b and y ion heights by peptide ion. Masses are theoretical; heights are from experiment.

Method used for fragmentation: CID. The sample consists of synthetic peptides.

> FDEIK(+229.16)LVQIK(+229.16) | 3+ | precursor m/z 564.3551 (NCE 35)
(263.103 20) [b2]
(309.213 60) [y3++]
(358.747 50) [y4++]
(376.276 240) [y1]
(392.145 30) [b3]
(415.289 30) [y5++]
(431.747 50) [b5++]
(488.289 280) [b6++]
(489.360 270) [y2]
(505.229 40) [b4]
(537.823 889) [b7++]
(593.918 80) [y6++]
(601.853 170) [b8++]
(617.418 999) [y3]
(650.460 20) [y7++]
(658.395 190) [b9++]
(714.981 30) [y8++]
(716.487 90) [y4]
(772.495 30) [y9++]
(829.571 20) [y5]
(862.487 40) [b5]
(975.571 50) [b6]
(1074.640 30) [b7]

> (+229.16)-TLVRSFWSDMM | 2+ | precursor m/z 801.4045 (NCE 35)
(331.218 20) [b1]
(444.302 30) [b2]
(467.290 10) [b6++]
(543.370 30) [b3]
(560.329 50) [b7++]
(603.845 30) [b8++]
(661.359 999) [b9++]
(669.237 30) [y5]
(699.471 30) [b4]
(726.879 160) [b10++]
(786.503 30) [b5]
(933.572 30) [b6]
(1059.439 20) [y8]
(1119.651 30) [b7]
(1158.507 30) [y9]
(1206.683 10) [b8]
(1271.591 30) [y10]
(1321.710 30) [b9]

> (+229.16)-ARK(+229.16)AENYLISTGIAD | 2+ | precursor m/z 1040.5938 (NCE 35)
(476.235 10) [y5]
(563.267 20) [y6]
(646.380 220) [b7++]
(702.922 569) [b8++]
(759.464 679) [b9++]
(789.435 40) [y8]
(802.980 170) [b10++]
(812.443 20) [y13++]
(814.566 10) [b3]
(853.504 170) [b11++]
(882.014 999) [b12++]
(885.603 40) [b4]
(890.494 40) [y14++]
(938.556 899) [b13++]
(952.499 60) [y9]
(974.075 959) [b14++]
(1014.646 120) [b5]
(1128.689 40) [b6]
(1291.752 40) [b7]
(1404.836 70) [b8]
(1517.920 110) [b9]
(1604.952 30) [b10]

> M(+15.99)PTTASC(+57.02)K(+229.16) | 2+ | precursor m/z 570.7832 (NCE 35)
(245.095 250) [b2]
(346.143 90) [b3]
(347.691 100) [y4++]
(376.276 360) [y1]
(398.215 20) [y5++]
(447.191 80) [b4]
(448.739 280) [y6++]
(497.265 170) [y7++]
(518.228 330) [b5]
(536.306 559) [y2]
(605.260 160) [b6]
(623.338 999) [y3]
(694.376 569) [y4]
(765.291 60) [b7]
(795.423 450) [y5]
(896.471 160) [y6]
(993.524 20) [y7]

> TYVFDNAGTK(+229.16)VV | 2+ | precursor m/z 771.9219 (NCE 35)
(265.118 40) [b2]
(364.187 50) [b3]
(459.285 170) [y7++]
(511.255 40) [b4]
(516.798 30) [y8++]
(574.413 120) [y3]
(590.332 70) [y9++]
(626.282 200) [b5]
(639.866 170) [y10++]
(663.848 559) [b10++]
(675.460 100) [y4]
(713.382 909) [b11++]
(721.398 80) [y11++]
(732.482 400) [y5]
(740.325 999) [b6]
(803.519 90) [y6]
(811.362 80) [b7]
(868.384 20) [b8]
(917.562 110) [y7]
(969.431 30) [b9]
(1032.589 100) [y8]
(1179.657 100) [y9]
(1278.725 20) [y10]
(1326.689 10) [b10]

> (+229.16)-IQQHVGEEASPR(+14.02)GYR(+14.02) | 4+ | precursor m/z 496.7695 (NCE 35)
(338.698 20) [y5++]
(343.254 20) [b1]
(368.719 450) [b4++]
(409.219 20) [y3]
(416.883 10) [y11+++]
(417.733 310) [y7++]
(446.764 30) [b6++]
(462.569 120) [y12+++]
(471.313 70) [b2]
(482.254 70) [y8++]
(511.285 30) [b7++]
(546.775 80) [y9++]
(575.286 999) [y10++]
(575.806 509) [b8++]
(579.336 10) [y4]
(599.371 250) [b3]
(611.325 10) [b9++]
(624.820 370) [y11++]
(693.350 30) [y12++]
(736.430 80) [b4]

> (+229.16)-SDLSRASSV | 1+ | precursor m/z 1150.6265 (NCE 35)
(432.229 70) [b2]
(519.289 20) [y5]
(545.313 50) [b3]
(606.321 30) [y6]
(632.345 30) [b4]
(719.405 999) [y7]
(788.446 120) [b5]
(834.432 80) [y8]
(859.484 40) [b6]
(946.516 30) [b7]
(1033.548 150) [b8]

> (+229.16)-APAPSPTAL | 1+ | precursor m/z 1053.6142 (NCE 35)
(301.207 30) [b1]
(398.260 40) [b2]
(401.239 180) [y4]
(469.297 330) [b3]
(488.271 20) [y5]
(566.350 10) [b4]
(585.324 450) [y6]
(653.382 320) [b5]
(656.361 40) [y7]
(753.414 999) [y8]
(851.482 170) [b7]
(922.520 360) [b8]

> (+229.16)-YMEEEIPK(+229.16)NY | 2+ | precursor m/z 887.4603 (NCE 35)
(393.234 120) [b1]
(524.274 80) [b2]
(625.827 40) [y8++]
(653.382 220) [y3]
(739.902 170) [b8++]
(750.435 999) [y4]
(782.359 270) [b4]
(796.923 529) [b9++]
(863.519 210) [y5]
(911.402 579) [b5]
(992.561 110) [y6]
(1024.486 609) [b6]
(1121.604 170) [y7]
(1250.647 100) [y8]
(1381.687 130) [y9]

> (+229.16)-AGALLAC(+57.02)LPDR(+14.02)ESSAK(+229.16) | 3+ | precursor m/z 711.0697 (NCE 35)
(301.207 110) [b1]
(358.229 100) [b2]
(375.713 30) [y5++]
(376.276 170) [y1]
(429.266 240) [b3]
(447.313 160) [y2]
(460.772 999) [y6++]
(518.285 10) [y7++]
(534.345 190) [y3]
(542.350 450) [b4]
(566.812 180) [y8++]
(621.377 410) [y4]
(623.354 100) [y9++]
(655.434 420) [b5]
(691.395 140) [b11++]
(703.369 40) [y10++]
(726.471 330) [b6]
(738.888 360) [y11++]
(750.419 270) [y5]
(755.916 90) [b12++]
(795.430 509) [y12++]
(799.432 50) [b13++]
(842.948 110) [b14++]
(851.972 390) [y13++]
(878.467 80) [b15++]
(886.502 370) [b7]
(887.490 470) [y14++]
(916.001 709) [y15++]
(920.536 80) [y6]
(999.586 330) [b8]
(1132.616 70) [y8]
(1211.666 360) [b10]
(1245.700 20) [y9]
(1405.731 20) [y10]
(1476.768 20) [y11]

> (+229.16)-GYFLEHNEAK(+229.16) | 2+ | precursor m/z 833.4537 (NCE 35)
(287.192 160) [b1]
(376.276 370) [y1]
(414.232 130) [y5++]
(447.313 999) [y2]
(450.255 460) [b2]
(488.758 70) [b6++]
(535.296 20) [y7++]
(545.780 50) [b7++]
(576.355 370) [y3]
(597.323 939) [b3]
(608.830 30) [y8++]
(610.301 120) [b8++]
(645.819 210) [b9++]
(690.398 959) [y4]
(710.407 839) [b4]
(827.457 220) [y5]
(839.450 729) [b5]
(956.500 739) [y6]
(976.509 350) [b6]
(1069.584 529) [y7]
(1090.552 400) [b7]
(1216.652 310) [y8]
(1219.594 629) [b8]
(1290.632 280) [b9]
(1379.716 70) [y9]

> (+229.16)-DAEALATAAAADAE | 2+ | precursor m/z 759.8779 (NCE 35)
(334.124 111) [y3]
(405.162 222) [y4]
(476.199 388) [y5]
(545.277 166) [b3]
(547.236 500) [y6]
(616.314 277) [b4]
(618.273 277) [y7]
(719.321 777) [y8]
(729.398 999) [b5]
(790.358 388) [y9]
(800.435 777) [b6]
(901.483 500) [b7]
(903.442 111) [y10]
(972.520 943) [b8]
(974.479 111) [y11]
(1043.557 888) [b9]
(1114.594 500) [b10]
(1185.631 222) [b11]
(1300.658 166) [b12]